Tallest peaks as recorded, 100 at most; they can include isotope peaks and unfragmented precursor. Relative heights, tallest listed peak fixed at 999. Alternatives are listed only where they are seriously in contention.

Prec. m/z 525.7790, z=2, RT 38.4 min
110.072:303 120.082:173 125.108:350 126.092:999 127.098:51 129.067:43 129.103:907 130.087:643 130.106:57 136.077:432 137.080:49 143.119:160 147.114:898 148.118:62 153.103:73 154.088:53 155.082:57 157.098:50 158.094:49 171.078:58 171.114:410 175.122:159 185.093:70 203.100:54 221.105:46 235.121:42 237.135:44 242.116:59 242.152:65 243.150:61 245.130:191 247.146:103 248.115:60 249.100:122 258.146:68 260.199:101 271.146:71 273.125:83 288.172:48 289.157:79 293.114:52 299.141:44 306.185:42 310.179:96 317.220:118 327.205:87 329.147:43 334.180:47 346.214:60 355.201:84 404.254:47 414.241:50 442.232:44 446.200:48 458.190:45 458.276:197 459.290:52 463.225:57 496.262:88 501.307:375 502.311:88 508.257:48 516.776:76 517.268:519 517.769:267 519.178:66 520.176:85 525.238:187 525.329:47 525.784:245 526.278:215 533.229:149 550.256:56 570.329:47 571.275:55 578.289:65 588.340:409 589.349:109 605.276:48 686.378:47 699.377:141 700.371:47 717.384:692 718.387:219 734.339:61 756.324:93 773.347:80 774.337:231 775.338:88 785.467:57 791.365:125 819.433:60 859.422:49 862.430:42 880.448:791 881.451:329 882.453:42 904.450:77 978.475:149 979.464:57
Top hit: (ac)-KYESPSGIK (highly likely)
Calculated monoisotopic mass: 1049.5393 Da; Mass error: +3.9 ppm; Share of listed intensity explained: 64%; Bonds covered: 8 of 8; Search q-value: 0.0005; Measured neutral mass: 1049.543 Da; Stretches of unproven order: none
Annotated peaks:
ion	m/z
y1 +K	147.114
y2 +I	260.199
y3 +G	317.220
y4 +S	404.254
y5 +P	501.307
y6 +S	588.340
y7 +E	717.384
y8 +Y	880.448
b1 +(ac)-K	171.114
b2 +Y	334.180
b3 +E	463.225
b4 +S	550.256
b6 +PS	734.339
b7 +G	791.365
b8 +I	904.450
y1-H2O	129.103
y1-NH3	130.087
y5-H2O^2+	242.152
y6-H2O	570.329
y7-H2O	699.377
y8-H2O	862.430
b3-NH3	446.200
b4-NH3	533.229
b7-H2O	773.347
b7-NH3	774.337
a1	143.119
a2	306.185
p-H2O^2+	516.776
p-NH3^2+	517.268
p^2+	525.784
int SP-CO	157.098
int SP	185.093
int PSG	242.116
int SGI	258.146
int YE	293.114
int SPSG	329.147
int PSGI	355.201
Y immonium	136.077
y1-H2O isotope	130.106
Y immonium isotope	137.080
y1 isotope	148.118
y5 isotope	502.311
p-NH3^2+ isotope	517.769
y6 isotope	589.349
y7 isotope	718.387
b7-NH3 isotope	775.338
y8 isotope	881.451
y8 2nd isotope	882.453

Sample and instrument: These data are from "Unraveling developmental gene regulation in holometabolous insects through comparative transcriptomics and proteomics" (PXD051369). Taxon: Bombyx mori. Protease used: trypsin. Instrument: Orbitrap Exploris 480 (fragmentation by HCD).